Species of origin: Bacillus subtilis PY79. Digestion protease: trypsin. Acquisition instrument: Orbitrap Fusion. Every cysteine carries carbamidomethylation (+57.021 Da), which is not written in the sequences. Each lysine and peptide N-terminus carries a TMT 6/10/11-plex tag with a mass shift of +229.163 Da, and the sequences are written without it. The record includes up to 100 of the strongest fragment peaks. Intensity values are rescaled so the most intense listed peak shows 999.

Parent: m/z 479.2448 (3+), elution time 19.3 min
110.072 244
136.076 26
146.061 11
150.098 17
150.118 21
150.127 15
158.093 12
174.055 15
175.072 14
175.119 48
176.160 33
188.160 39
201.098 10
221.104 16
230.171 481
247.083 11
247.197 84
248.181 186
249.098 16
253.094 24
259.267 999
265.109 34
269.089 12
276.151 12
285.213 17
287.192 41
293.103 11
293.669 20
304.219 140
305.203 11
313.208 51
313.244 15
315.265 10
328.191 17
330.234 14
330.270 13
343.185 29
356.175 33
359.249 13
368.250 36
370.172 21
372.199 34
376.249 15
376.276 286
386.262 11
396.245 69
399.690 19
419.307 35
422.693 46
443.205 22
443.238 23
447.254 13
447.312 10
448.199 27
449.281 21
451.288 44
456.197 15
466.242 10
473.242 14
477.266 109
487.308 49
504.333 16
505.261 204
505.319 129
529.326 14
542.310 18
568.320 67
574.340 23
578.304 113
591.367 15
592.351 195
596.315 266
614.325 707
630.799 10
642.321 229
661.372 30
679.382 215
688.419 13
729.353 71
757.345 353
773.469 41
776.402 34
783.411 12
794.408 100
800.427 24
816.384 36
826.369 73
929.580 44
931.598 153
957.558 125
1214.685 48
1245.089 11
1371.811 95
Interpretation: GW[+31.9898]HDSSEK, probability 90%
Molecular formula: C56[13C]8H96N14[15N]2O21
Theoretical neutral mass: 1434.7145 Da
Error: -1.3 ppm
Matched intensity: 51%
Cleavages seen: 7 of 7
Protein match: Alkyl hydroperoxide reductase C (ahpC, P80239)
Protein positions: 81-88
Protein's organism: Bacillus subtilis
Neutral mass: 1434.713 Da
Annotation:
| m/z | ion |
|---|---|
| 376.28 | y1 |
| 505.32 | y2 |
| 592.35 | y3 |
| 679.38 | y4 |
| 794.41 | y5 |
| 466.24 | y6++ |
| 287.19 | b1 |
| 505.26 | b2 |
| 642.32 | b3 |
| 757.35 | b4 |
| 422.69 | b5++ |
| 359.25 | y1-NH3 |
| 487.31 | y2-H2O |
| 574.34 | y3-H2O |
| 661.37 | y4-H2O |
| 776.40 | y5-H2O |
| 370.17 | b4-H2O++ |
| 826.37 | b5-H2O |
| 477.27 | a2 |
| 614.33 | a3 |
| 729.35 | a4 |
| 473.24 | prec-H2O+++ |
| 175.07 | SS internal |
| 253.09 | HD internal |
| 110.07 | H immonium |
| 230.17 | whole tag |